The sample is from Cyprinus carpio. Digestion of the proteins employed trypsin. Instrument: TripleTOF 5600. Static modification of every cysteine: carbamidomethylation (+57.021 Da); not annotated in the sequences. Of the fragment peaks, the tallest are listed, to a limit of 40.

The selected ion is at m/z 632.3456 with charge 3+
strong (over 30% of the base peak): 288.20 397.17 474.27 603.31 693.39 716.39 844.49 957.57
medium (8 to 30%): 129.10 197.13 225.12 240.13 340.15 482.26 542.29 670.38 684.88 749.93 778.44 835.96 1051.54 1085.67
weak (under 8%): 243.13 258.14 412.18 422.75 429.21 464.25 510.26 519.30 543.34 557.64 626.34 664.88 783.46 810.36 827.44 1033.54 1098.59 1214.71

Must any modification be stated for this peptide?
Yes. Present: cyclisation to pyroglutamate on the N-terminus.

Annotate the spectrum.
y2 +LR at 288.20 | y4 +GE at 474.27 | y5 +E at 603.31 | y6 +L at 716.39 | y7 +K at 844.49 | y7++ at 422.75 | y8 +I at 957.57 | y9 +K at 1085.67 | y9++ at 543.34 | y10 +E at 1214.71 | y11++ +N at 664.88 | y12++ +G at 693.39 | y13++ +L at 749.93 | y14++ +G at 778.44 | y14+++ at 519.30 | y15++ +D at 835.96 | y15+++ at 557.64 | b2 +[Gln->pyro-Glu]-QL at 225.12 | b3 +D at 340.15 | b4 +G at 397.17 | b5 +L at 510.26 | b8 +GNE at 810.36 | b10 +KI at 1051.54 | y12-NH3++ at 684.88 | y15-NH3++ at 827.44 | b10-H2O at 1033.54 | a2 at 197.13 | a5 at 482.26 | p-H2O+++ at 626.34 | LE internal at 243.13 | GNEK internal at 429.21

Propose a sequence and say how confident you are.
1. [Gln->pyro-Glu]-QLDGLGNEKIKLEGELR (99%)